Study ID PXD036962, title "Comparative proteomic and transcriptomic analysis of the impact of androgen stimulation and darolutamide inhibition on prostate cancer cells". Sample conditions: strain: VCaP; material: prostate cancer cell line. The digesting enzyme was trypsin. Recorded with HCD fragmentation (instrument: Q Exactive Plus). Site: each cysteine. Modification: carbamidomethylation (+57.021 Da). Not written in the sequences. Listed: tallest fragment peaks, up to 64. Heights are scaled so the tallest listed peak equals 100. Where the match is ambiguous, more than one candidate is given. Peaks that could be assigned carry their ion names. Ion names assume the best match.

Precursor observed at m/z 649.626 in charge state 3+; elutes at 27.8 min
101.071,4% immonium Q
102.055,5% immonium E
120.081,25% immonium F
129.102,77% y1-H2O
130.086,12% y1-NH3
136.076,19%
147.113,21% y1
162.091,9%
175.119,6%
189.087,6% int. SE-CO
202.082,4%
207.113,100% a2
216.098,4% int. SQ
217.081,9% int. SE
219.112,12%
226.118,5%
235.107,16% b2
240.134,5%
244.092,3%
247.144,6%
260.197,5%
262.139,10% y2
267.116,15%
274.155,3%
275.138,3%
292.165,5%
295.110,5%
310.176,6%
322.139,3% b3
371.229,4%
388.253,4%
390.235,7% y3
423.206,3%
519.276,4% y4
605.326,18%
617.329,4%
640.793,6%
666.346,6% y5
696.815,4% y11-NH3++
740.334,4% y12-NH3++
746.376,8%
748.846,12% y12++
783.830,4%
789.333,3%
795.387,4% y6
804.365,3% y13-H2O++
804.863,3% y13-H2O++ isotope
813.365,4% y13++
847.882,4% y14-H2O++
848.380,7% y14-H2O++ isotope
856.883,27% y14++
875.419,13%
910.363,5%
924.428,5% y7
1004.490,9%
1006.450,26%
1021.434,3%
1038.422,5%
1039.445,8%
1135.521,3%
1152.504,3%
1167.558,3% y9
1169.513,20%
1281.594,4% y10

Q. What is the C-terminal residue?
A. Lysine, written K.

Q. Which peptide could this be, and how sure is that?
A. SFSESQNKDEEFEKDK (99%)

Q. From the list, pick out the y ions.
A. y1, y2, y3, y4, y5, y6, y7, y9, y10, y12, y13 and y14.

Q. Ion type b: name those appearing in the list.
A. b2 and b3.